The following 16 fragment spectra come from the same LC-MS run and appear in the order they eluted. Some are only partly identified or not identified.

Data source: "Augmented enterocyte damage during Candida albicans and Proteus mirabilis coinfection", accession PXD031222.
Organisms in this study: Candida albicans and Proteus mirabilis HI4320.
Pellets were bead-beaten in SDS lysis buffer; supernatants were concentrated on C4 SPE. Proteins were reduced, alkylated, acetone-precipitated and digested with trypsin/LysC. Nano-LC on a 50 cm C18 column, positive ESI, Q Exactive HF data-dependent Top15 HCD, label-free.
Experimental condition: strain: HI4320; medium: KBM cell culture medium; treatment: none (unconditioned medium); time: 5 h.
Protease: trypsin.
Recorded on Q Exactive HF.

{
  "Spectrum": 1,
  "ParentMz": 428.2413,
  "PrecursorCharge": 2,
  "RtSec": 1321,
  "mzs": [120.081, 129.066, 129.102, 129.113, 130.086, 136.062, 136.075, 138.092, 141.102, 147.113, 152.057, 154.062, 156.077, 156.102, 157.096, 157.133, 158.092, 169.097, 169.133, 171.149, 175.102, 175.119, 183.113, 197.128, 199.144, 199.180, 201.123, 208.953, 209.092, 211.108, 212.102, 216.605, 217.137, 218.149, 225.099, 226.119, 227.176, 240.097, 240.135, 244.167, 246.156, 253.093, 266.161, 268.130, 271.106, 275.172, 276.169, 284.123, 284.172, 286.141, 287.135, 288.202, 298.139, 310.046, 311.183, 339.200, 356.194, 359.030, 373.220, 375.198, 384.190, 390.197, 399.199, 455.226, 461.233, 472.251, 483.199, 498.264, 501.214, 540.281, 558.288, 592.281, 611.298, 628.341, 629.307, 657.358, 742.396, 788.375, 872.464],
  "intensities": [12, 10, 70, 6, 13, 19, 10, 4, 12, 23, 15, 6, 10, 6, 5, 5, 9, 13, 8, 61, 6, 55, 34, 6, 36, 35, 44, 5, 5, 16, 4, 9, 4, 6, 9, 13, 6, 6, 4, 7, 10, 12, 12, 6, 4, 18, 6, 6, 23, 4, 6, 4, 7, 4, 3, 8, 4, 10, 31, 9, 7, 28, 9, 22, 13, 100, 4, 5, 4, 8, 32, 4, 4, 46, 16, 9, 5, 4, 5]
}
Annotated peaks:
y1-H2O+: 129.102
a2+: 199.180
y2+: 284.172
y1+: 147.113
y5+: 629.307
y1-NH3+: 130.086
y2-H2O+: 266.161
y3+: 399.199
b2+: 227.176
y4+: 498.264
y6+: 742.396
y5-H2O+: 611.298
Proposed sequence: IIMVDHK
Conf.: 0.90
Close rivals: none
Matched intensity: 19% | Species: Proteus mirabilis | Neutral mass: 854.468 Da | Stretches of unproven order: none
Probable co-eluting peptide: EVGVPAER [z=2] - y1+ 175.119, b3+ 286.141, y3+ 375.198, y4+ 472.251, y6+ 628.341

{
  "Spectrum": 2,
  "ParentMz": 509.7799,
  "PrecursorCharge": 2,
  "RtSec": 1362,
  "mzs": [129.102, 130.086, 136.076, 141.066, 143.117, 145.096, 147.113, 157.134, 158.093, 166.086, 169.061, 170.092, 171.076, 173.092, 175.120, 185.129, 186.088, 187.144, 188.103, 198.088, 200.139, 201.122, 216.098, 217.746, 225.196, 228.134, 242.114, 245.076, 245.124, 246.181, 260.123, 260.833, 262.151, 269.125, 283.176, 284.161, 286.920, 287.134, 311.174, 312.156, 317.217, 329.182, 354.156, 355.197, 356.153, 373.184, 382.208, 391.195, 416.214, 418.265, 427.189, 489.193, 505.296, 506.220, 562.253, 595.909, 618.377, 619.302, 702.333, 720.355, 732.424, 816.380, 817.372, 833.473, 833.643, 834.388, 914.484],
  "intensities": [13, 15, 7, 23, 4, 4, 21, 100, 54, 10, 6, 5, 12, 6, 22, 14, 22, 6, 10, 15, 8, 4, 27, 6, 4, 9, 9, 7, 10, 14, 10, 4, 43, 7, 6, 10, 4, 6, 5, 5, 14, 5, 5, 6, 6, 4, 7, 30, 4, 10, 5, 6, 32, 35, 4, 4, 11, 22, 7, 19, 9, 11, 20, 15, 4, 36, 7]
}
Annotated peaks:
a2+: 158.093
y5+: 505.296
b2+: 186.088
y1+: 147.113
y1-NH3+: 130.086
y8+: 833.473
y3+: 317.217
y2+: 246.181
y1-H2O+: 129.102
y6+: 618.377
y4+: 418.265
int(STA): 260.123
int(STA-H2O): 242.114
y7+: 732.424
b3-H2O+: 269.125
b7+: 702.333
b3+: 287.134
b2-NH3+: 169.061
int(TNI): 329.182
int(TNIS): 416.214
Proposed sequence: NATNISTAVK
Conf.: 0.99
Close rivals: none
Matched intensity: 32% | Species: Proteus mirabilis | Neutral mass: 1017.545 Da | Stretches of unproven order: N1-A2
Probable co-eluting peptide: AINTIDESR [z=2] - y1+ 175.120, b2+ 185.129, y2+ 262.151, y3+ 391.195, y4+ 506.220, y5+ 619.302, y6+ 720.355, y7+ 834.388

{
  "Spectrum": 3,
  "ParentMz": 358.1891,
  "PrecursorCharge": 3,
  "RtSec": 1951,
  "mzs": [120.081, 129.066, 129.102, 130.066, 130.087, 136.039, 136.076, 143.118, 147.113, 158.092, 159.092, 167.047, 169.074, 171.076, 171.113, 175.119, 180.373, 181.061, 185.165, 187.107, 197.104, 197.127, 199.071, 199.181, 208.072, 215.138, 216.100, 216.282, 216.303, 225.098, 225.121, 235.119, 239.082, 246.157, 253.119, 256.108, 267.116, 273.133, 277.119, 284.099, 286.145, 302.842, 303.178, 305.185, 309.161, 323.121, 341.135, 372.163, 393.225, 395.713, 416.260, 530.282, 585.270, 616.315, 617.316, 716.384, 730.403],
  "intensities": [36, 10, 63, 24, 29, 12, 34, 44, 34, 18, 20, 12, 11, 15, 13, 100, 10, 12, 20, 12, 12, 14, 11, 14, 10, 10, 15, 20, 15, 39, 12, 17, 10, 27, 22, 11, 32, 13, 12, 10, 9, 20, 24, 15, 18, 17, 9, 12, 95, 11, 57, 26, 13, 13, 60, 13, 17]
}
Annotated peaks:
y1+: 175.119
y3+: 393.225
y5+: 617.316
immonium F: 120.081
y2+: 246.157
y4+: 530.282
y5++: 309.161
y1-NH3+: 158.092
a2+: 216.100
y6+: 716.384
Proposed sequence: NELVSHFAR
Conf.: 0.99
Close rivals: none
Matched intensity: 32% | Species: Proteus mirabilis | Neutral mass: 1071.545 Da | Stretches of unproven order: N1-L3

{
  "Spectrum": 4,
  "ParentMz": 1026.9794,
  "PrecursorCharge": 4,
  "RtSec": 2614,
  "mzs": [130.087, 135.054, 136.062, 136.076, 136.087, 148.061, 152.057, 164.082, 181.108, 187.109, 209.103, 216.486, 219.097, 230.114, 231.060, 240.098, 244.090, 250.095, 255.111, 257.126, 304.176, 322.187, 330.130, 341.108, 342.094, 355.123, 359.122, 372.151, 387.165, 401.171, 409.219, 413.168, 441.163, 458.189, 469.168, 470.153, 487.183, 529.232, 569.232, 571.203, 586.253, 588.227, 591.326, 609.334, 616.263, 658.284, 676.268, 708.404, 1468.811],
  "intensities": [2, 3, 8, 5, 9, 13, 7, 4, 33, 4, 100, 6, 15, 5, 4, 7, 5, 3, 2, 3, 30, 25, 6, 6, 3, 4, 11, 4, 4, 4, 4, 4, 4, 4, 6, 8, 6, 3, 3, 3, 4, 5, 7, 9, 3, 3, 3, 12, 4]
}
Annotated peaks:
b2+: 209.103
a2+: 181.108
b3-H2O+: 304.176
b3+: 322.187
y2+: 219.097
y1+: 148.061
b7+: 708.404
int(QDD): 359.122
b6+: 609.334
b6-H2O+: 591.326
int(DDV): 330.130
int(TQ): 230.114
immonium Y: 136.076
b4+: 409.219
b14+: 1468.811
int(QDDV): 458.189
int(DD): 231.060
int(QQD): 372.151
int(VS): 187.109
int(QQ): 257.126
Proposed sequence: HAISTVVPSRPVSHHSNTGTNQAGTNYSGGNATQQDDVAE
Conf.: 0.60
Close rivals: other, probability 0.40
Neutral mass: 4103.888 Da

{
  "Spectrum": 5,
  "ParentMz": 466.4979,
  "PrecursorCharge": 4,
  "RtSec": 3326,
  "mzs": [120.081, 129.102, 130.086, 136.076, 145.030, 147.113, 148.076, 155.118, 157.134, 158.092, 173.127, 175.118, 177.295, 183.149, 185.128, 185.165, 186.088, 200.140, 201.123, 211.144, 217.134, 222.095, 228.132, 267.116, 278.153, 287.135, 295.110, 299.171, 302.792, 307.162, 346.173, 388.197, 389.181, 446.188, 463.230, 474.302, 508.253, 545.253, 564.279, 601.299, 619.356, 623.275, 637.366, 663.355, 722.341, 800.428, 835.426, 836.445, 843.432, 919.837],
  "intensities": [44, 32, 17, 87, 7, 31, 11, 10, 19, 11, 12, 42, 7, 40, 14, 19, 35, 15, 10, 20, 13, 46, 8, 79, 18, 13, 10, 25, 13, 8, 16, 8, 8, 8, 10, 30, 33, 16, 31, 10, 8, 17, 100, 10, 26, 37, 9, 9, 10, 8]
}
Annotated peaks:
immonium F: 120.081
y1-H2O+: 129.102
y1+: 147.113
y5+: 564.279
b3+: 299.171
a2+: 157.134
y2+: 278.153
y1-NH3+: 130.086
b2+: 185.128
int(TGQ): 287.135
y4+: 463.230
y3-NH3+: 389.181
int(GHHN): 446.188
y3-H2O+: 388.197
Proposed sequence: IANIVGHHNPFVTGQMK
Conf.: 0.90
Close rivals: none
Matched intensity: 25% | Species: Proteus mirabilis | Neutral mass: 1861.962 Da | Stretches of unproven order: I1-A2, I4-V12, G14-Q15

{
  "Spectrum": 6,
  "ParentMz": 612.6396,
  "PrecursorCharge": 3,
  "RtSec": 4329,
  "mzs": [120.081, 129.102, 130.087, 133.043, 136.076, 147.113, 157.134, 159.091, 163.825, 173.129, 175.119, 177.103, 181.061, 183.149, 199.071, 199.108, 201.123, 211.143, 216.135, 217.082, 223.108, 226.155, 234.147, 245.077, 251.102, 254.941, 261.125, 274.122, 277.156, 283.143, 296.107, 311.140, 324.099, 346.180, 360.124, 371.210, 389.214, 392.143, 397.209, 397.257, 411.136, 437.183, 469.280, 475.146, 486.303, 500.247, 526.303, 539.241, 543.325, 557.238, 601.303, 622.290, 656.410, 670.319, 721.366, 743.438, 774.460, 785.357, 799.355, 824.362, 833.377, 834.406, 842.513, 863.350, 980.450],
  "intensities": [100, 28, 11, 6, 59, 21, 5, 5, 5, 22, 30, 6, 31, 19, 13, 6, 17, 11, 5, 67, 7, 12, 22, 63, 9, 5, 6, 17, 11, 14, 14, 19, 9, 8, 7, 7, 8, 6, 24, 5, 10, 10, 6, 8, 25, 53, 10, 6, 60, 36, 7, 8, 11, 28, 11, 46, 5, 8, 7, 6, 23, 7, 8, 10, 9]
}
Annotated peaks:
y5+: 543.325
immonium Y: 136.076
y7+: 743.438
y1+: 175.119
y4+: 486.303
b2+: 226.155
y6+: 656.410
y5-NH3+: 526.303
b7+: 863.350
b3+: 389.214
y8+: 842.513
int(PDM(+15.99)D): 475.146
int(PDM(+15.99)): 360.124
b3-H2O+: 371.210
b5+: 601.303
y4-NH3+: 469.280
Proposed sequence: KPYPDM(+15.99)DMVSIGPTIR
Conf.: 0.75
Close rivals: KPYPDMDM(+15.99)VSIGPTIR, probability 0.20
Species: Proteus mirabilis | Neutral mass: 1834.897 Da
Probable co-eluting peptide: DEFYIC(+57.02)YSK [z=2] - y1+ 147.113, y2+ 234.147, b2+ 245.077, b3+ 392.143, y3+ 397.209, y4+ 557.238, y5+ 670.319, y7+ 980.450

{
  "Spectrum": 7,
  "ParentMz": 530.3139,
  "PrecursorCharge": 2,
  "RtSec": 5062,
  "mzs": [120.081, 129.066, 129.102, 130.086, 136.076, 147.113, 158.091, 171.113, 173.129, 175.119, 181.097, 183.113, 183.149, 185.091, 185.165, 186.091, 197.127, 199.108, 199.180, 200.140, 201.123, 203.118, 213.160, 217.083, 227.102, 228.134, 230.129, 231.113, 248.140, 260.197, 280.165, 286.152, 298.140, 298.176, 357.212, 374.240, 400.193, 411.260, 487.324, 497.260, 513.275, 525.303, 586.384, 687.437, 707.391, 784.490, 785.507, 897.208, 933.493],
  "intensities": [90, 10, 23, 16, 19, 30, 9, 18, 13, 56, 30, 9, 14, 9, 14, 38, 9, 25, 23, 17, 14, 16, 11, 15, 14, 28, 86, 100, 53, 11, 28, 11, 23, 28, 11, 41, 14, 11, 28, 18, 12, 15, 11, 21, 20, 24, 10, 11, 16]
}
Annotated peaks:
immonium F: 120.081
a2+: 248.140
y3+: 374.240
y1+: 147.113
y4+: 487.324
int(PTV): 298.176
int(PTV-H2O): 280.165
y7+: 784.490
y1-H2O+: 129.102
y6+: 687.437
y1-NH3+: 130.086
int(PTVIN): 525.303
y2+: 260.197
int(PTVI): 411.260
y3-NH3+: 357.212
Proposed sequence: QFPTVINLK
Conf.: 0.99
Close rivals: none
Matched intensity: 37% | Species: Proteus mirabilis | Neutral mass: 1058.613 Da | Stretches of unproven order: Q1-F2, T4-V5

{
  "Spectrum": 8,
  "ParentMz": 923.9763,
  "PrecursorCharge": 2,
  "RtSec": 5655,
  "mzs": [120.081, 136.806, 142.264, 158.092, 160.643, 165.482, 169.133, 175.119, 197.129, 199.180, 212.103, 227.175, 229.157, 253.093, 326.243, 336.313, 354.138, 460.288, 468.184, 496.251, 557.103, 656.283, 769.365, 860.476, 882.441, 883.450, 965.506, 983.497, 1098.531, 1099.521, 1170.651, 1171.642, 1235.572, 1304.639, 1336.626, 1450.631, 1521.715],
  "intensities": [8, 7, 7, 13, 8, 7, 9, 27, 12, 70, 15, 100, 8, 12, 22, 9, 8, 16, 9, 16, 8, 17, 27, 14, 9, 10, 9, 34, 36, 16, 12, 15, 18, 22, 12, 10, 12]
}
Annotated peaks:
b2+: 227.175
a2+: 199.180
y9+: 1098.531
y8+: 983.497
y1+: 175.119
y6+: 769.365
b3+: 326.243
y10+: 1235.572
y5+: 656.283
y4+: 496.251
y1-NH3+: 158.092
int(HD): 253.093
y13+: 1521.715
y11+: 1336.626
y7+ 13C: 883.450
int(NTHD): 468.184
y7+: 882.441
b9+: 965.506
int(THD): 354.138
immonium F: 120.081
Proposed sequence: LLVANTHDTILC(+57.02)FSSR
Conf.: 0.99
Close rivals: none
Matched intensity: 71% | Species: Proteus mirabilis | Neutral mass: 1845.938 Da | Stretches of unproven order: A4-N5, F13-S15

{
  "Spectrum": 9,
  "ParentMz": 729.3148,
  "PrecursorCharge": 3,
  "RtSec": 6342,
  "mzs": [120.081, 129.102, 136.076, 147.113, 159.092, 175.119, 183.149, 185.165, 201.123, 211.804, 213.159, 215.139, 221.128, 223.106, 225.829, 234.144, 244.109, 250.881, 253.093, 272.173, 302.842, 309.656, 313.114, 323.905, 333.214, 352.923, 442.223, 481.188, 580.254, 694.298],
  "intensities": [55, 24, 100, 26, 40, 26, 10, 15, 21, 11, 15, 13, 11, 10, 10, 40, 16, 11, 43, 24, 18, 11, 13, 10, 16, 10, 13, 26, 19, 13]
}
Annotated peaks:
immonium Y: 136.076
immonium F: 120.081
b2+: 253.093
y2+: 234.144
immonium W: 159.092
y1+: 147.113
b4+: 481.188
y1-H2O+: 129.102
b5+: 580.254
y3+: 333.214
int(GW): 244.109
b6+: 694.298
Proposed sequence: HDPMVNESYC(+57.02)ETFGWVSK
Conf.: 0.90
Close rivals: none
Matched intensity: 62% | Species: Proteus mirabilis | Neutral mass: 2184.923 Da | Stretches of unproven order: H1-D2, P3-M4, E7-W15

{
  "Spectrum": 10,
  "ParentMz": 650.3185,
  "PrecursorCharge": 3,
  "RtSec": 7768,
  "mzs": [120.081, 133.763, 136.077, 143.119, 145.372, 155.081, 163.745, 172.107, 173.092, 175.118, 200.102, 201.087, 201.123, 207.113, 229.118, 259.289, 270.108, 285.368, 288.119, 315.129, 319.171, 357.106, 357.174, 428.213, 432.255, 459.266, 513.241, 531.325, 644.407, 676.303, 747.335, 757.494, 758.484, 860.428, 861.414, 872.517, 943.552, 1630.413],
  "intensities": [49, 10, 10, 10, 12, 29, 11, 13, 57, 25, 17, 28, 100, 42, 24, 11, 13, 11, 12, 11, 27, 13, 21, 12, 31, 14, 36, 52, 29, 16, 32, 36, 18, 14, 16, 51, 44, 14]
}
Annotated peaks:
a2+: 173.092
immonium F: 120.081
y4+: 513.241
y6+: 747.335
b2+: 201.087
y5+: 676.303
y7+: 860.428
b3-H2O+: 270.108
b3+: 288.119
immonium Y: 136.077
Proposed sequence: AESFQAVADAVIAYHNDK
Conf.: 0.90
Close rivals: none
Matched intensity: 28% | Species: Proteus mirabilis | Neutral mass: 1947.934 Da | Stretches of unproven order: A1-E2, F4-V11, H15-K18
Probable co-eluting peptide: DIQADLIVIGSR [z=2] - y1+ 175.118, b2+ 229.118, y3+ 319.171, b3+ 357.174, b4+ 428.213, y4+ 432.255, y5+ 531.325, y6+ 644.407, y7+ 757.494, y8+ 872.517, y9+ 943.552

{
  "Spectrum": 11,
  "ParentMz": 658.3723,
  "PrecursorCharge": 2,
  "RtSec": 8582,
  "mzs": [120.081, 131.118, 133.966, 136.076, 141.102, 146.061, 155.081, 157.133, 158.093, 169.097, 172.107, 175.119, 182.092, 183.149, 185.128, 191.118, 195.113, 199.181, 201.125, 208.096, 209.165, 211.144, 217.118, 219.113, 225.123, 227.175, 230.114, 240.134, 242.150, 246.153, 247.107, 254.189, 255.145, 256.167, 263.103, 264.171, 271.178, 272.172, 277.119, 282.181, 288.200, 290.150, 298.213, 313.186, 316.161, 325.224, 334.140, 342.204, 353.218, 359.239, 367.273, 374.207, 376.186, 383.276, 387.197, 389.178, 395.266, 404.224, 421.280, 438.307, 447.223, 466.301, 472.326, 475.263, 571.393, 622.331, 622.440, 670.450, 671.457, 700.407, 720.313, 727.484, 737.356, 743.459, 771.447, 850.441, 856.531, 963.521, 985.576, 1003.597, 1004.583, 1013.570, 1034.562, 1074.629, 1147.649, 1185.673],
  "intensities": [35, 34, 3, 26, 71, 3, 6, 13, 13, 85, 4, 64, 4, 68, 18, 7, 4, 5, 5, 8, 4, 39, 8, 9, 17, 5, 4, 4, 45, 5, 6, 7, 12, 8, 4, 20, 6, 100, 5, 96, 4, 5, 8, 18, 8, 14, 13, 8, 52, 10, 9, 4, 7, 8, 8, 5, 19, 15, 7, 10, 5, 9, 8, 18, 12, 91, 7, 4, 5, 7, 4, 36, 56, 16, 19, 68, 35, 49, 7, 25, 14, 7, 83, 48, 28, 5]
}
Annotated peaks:
b3+: 282.181
y6+: 622.331
b2+: 169.097
y10+: 1034.562
a2+: 141.102
y8+: 850.441
int(PI-CO): 183.149
y1+: 175.119
y7+: 737.356
b4+: 353.218
y9+: 963.521
int(PI): 211.144
immonium F: 120.081
y11+: 1147.649
b3-H2O+: 264.171
int(PIAL): 395.266
y5+: 475.263
int(IA): 185.128
y4+: 404.224
a4+: 325.224
int(IA-CO): 157.133
y1-NH3+: 158.093
int(DFA): 334.140
a5+: 438.307
int(FA): 219.113
b5+: 466.301
int(LLD): 342.204
int(IAL): 298.213
y3-NH3+: 316.161
y4-NH3+: 387.197
int(FA-CO): 191.118
a3+: 254.189
int(LDF): 376.186
int(LL-CO): 199.181
int(LDFA): 447.223
y2+: 246.153
int(FAA): 290.150
int(LL): 227.175
int(AAS): 230.114
int(DF): 263.103
Proposed sequence: APIALLDFAASAR
Conf.: 0.99
Close rivals: none
Matched intensity: 64% | Species: Proteus mirabilis | Neutral mass: 1314.730 Da | Stretches of unproven order: A1-P2, A10-S11
Probable co-eluting peptide: LQAFEGVVIAIR [z=2] - b2+ 242.150, y2+ 288.200, b3+ 313.186, y3+ 359.239, y4+ 472.326, y5+ 571.393, y7+ 727.484, y9+ 1003.597, y10+ 1074.629

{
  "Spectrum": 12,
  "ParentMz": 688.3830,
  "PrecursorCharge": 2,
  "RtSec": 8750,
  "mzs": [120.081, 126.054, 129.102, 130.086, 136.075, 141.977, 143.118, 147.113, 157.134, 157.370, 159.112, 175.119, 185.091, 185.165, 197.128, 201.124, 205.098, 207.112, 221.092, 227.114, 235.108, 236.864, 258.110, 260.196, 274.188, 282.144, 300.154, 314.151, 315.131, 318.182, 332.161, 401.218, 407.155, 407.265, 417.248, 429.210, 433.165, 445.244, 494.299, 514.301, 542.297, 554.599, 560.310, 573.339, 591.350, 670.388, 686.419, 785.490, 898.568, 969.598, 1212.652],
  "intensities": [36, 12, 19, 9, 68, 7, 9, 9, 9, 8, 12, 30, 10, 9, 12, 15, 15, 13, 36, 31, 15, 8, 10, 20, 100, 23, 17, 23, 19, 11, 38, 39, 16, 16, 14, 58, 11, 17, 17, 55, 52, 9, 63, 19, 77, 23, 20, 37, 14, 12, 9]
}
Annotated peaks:
y2+: 274.188
immonium Y: 136.075
y7+: 785.490
b2+: 221.092
y1+: 175.119
y6+: 686.419
int(GADA): 315.131
y5+: 573.339
int(DAI): 300.154
b4+: 407.155
y8+: 898.568
y9+: 969.598
int(ADA): 258.110
Proposed sequence: YGADAIVLALDVR
Conf.: 0.99
Close rivals: none
Matched intensity: 32% | Species: Proteus mirabilis | Neutral mass: 1374.751 Da | Stretches of unproven order: Y1-G2, A3-D4, A9-D11

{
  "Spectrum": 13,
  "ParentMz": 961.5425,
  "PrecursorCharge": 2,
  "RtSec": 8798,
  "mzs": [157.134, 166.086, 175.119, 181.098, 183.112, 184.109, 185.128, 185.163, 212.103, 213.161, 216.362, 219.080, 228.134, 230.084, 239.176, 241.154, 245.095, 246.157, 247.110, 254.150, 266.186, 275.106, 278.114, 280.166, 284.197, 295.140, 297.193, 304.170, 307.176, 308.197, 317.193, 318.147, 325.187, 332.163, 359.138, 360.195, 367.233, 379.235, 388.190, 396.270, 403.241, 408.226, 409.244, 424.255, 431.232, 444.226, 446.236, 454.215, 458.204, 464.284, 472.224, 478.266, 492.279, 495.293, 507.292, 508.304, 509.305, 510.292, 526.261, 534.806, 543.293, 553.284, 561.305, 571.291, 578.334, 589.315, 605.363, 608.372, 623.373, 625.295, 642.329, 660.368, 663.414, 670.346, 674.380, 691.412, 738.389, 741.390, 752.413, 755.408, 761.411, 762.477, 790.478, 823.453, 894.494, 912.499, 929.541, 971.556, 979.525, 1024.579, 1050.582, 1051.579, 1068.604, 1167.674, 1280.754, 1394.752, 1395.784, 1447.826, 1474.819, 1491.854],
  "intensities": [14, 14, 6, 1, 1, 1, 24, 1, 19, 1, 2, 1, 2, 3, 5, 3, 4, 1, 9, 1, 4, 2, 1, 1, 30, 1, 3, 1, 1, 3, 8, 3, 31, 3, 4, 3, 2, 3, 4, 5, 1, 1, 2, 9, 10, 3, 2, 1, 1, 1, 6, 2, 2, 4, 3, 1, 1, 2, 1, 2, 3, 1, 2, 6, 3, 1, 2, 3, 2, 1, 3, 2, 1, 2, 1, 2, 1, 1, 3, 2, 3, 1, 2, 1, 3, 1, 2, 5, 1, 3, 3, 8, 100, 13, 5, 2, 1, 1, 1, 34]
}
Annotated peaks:
y10+: 1068.604
y14+: 1491.854
int(PNL): 325.187
b3+: 284.197
b2+: 185.128
int(PN): 212.103
a2+: 157.134
y11+: 1167.674
b4+: 431.232
int(VM(+15.99)): 247.110
int(PNLV): 424.255
y10-NH3+: 1051.579
y3+: 317.193
int(M(+15.99)PNL): 472.224
y1+: 175.119
y9+: 971.556
y12+: 1280.754
int(M(+15.99)PN): 359.138
b3-H2O+: 266.186
int(M(+15.99)P): 245.095
y7+: 761.411
int(PPI): 308.197
b6+: 642.329
int(IVM(+15.99)): 360.195
b6-CH4SO+: 578.334
b8-CH4SO+: 790.478
int(PPIT): 409.244
b7-CH4SO+: 691.412
int(PPITTI): 623.373
int(PPITT): 510.292
y6+: 660.368
y4+: 446.236
b4-CH4SO+: 367.233
int(NL): 228.134
precursor-CH4SO++: 929.541
y10++: 534.806
b7+: 755.408
int(PN-CO): 184.109
y14-NH3+: 1474.819
int(VM(+15.99)PN): 458.204
int(IV): 213.161
a4+: 403.241
y2+: 246.157
b7-NH3+: 738.389
b5-CH4SO+: 464.284
int(IV-CO): 185.163
b6-NH3+: 625.295
Proposed sequence: AIVM(+15.99)PNLVPPITTIEAAR
Conf.: 0.99
Close rivals: none
Matched intensity: 76% | Species: Proteus mirabilis | Neutral mass: 1921.070 Da | Stretches of unproven order: A1-I2, P5-N6, P10-I11, T13-I14

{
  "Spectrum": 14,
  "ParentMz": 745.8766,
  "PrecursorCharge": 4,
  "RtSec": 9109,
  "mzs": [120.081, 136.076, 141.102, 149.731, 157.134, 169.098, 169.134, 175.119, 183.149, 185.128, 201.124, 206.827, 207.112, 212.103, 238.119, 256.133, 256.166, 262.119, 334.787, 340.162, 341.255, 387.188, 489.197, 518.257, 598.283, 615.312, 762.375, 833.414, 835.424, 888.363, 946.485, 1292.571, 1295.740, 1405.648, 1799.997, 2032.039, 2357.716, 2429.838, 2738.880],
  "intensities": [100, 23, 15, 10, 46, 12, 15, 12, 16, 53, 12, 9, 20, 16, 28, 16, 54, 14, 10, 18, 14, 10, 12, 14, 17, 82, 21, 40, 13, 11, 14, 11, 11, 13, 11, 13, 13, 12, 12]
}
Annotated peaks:
immonium F: 120.081
y5+: 615.312
b3+: 256.166
b2+: 185.128
a2+: 157.134
y7+: 833.414
y6+: 762.375
int(PNQ): 340.162
y5-NH3+: 598.283
int(PN): 212.103
int(PA-CO): 141.102
y8+: 946.485
int(FN): 262.119
y4+: 518.257
b13+: 1405.648
int(PA): 169.098
y3-NH3+: 387.188
Proposed sequence: LAAIEGEWHTEPAPASFNLIAFPNQEK
Conf.: 0.90
Close rivals: none
Matched intensity: 64% | Species: Proteus mirabilis | Neutral mass: 2979.477 Da | Stretches of unproven order: L1-A2, I4-A13, P14-L19, N24-K27

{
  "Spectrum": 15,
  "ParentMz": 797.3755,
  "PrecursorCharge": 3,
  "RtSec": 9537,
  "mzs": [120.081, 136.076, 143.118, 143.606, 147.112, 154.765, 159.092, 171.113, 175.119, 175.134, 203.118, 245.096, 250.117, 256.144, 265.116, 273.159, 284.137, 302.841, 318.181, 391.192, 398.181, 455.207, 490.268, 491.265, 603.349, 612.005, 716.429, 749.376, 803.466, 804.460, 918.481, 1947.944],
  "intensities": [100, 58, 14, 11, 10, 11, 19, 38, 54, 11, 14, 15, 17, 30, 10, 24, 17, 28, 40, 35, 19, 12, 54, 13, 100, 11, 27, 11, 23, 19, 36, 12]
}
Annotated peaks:
y5+: 603.349
immonium F: 120.081
immonium Y: 136.076
y1+: 175.119
y4+: 490.268
b3+: 318.181
b2+: 171.113
y8+: 918.481
y3+: 391.192
int(PW-CO): 256.144
y6+: 716.429
y7+: 803.466
int(PWN): 398.181
immonium W: 159.092
int(PW): 284.137
a2+: 143.118
int(PWNG): 455.207
Proposed sequence: VAFMPWNGYNYEDSILVSER
Conf.: 0.90
Close rivals: none
Matched intensity: 76% | Species: Proteus mirabilis | Neutral mass: 2389.105 Da | Stretches of unproven order: V1-A2, M4-E12, S18-E19

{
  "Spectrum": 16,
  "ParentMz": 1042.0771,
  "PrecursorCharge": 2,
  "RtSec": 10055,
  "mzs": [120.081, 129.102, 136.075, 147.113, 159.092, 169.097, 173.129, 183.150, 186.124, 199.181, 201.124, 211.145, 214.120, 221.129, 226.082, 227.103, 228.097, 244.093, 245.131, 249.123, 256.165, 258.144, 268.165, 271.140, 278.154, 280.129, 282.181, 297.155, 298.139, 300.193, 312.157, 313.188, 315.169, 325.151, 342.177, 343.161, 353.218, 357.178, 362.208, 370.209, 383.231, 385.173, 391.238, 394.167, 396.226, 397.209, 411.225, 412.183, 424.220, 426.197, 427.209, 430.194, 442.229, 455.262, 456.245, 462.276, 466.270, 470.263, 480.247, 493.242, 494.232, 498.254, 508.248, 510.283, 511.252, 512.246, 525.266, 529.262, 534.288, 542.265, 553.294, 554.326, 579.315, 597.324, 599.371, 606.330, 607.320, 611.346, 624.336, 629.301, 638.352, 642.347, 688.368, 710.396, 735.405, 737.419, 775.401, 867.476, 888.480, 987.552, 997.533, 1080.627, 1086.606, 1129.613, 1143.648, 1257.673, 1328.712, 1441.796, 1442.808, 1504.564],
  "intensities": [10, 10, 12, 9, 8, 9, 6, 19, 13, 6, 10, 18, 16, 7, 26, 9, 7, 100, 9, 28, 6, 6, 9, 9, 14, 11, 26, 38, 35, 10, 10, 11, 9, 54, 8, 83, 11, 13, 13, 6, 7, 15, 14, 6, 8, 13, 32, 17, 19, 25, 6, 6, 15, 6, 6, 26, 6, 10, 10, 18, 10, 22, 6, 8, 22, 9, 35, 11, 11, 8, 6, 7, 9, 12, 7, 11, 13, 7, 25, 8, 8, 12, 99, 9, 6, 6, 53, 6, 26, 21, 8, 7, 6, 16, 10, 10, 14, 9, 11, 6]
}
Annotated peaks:
b2+: 244.093
y6+: 688.368
b3+: 343.161
b3-H2O+: 325.151
y7+: 775.401
int(PEA): 298.139
int(PEAL): 411.225
y8+: 888.480
int(VSI-H2O): 282.181
b2-H2O+: 226.082
y4+: 462.276
b6-H2O+: 624.336
b5-H2O+: 511.252
y9+: 987.552
b4-H2O+: 424.220
int(NV): 214.120
b4+: 442.229
int(SPEA): 385.173
y2+: 278.154
y13+: 1328.712
y3+: 391.238
int(NV-CO): 186.124
b6+: 642.347
int(NVV): 313.188
int(PEA-H2O): 280.129
y14+ 13C: 1442.808
b5+: 529.262
y12+: 1257.673
int(VSI): 300.193
int(SI): 201.124
y11+: 1143.648
y1-H2O+: 129.102
int(NGV): 271.140
y14+: 1441.796
a3+: 315.169
int(LM): 245.131
int(PE): 227.103
y1+: 147.113
b10+: 997.533
int(ANGV): 342.177
int(PEALM): 542.265
b7-H2O+: 737.419
int(NGVV): 370.209
int(SI-CO): 173.129
int(GVV): 256.165
y10+: 1086.606
Proposed sequence: ENVVSIIANGVVLSPEALMK
Conf.: 0.99
Close rivals: none
Matched intensity: 61% | Species: Proteus mirabilis | Neutral mass: 2082.140 Da | Stretches of unproven order: E1-N2, P15-E16